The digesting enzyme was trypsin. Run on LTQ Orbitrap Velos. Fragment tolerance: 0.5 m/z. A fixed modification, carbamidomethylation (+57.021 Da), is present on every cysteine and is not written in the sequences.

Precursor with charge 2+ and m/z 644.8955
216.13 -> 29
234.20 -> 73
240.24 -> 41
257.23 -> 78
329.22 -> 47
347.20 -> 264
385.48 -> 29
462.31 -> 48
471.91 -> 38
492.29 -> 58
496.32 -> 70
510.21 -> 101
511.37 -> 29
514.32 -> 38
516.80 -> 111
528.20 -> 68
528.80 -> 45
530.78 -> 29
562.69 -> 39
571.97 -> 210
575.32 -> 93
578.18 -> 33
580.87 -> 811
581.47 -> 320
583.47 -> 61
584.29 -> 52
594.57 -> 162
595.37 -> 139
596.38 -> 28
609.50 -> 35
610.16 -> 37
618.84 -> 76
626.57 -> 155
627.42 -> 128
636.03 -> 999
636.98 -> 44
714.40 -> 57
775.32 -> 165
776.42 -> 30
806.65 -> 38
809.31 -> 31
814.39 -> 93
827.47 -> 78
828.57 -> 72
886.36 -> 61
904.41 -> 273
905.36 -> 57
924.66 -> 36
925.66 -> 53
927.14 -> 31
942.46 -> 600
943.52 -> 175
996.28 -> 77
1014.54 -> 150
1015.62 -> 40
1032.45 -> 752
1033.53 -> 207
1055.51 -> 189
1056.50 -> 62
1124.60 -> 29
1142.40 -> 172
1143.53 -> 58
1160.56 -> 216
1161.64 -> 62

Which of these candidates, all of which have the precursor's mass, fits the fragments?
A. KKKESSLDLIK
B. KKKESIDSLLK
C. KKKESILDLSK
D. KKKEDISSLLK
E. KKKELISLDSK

C, namely KKKESILDLSK. Number of matched b and y ions: 11 for A, 13 for B, 21 for C, 11 for D and 17 for E.

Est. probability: 0.99
Fragment matches:
y2-H2O+	216.13
b2+	257.23
y3+	347.20
b4-H2O+	496.32
b4+	514.32
y9++	516.80
b10++ or y10-H2O++	571.97
y5+	575.32
y10++	580.87
precursor-H2O++	636.03
b6+	714.40
y7+	775.32
y7+ isotope	776.42
b7+	827.47
y8-H2O+	886.36
y8+	904.41
y8+ isotope	905.36
b8+	942.46
b8+ isotope	943.52
y9-H2O+	1014.54
y9-H2O+ isotope	1015.62
y9+	1032.45
y9+ isotope	1033.53
b9+	1055.51
b9+ isotope	1056.50
b10-H2O+	1124.60
y10+	1160.56
y10+ isotope	1161.64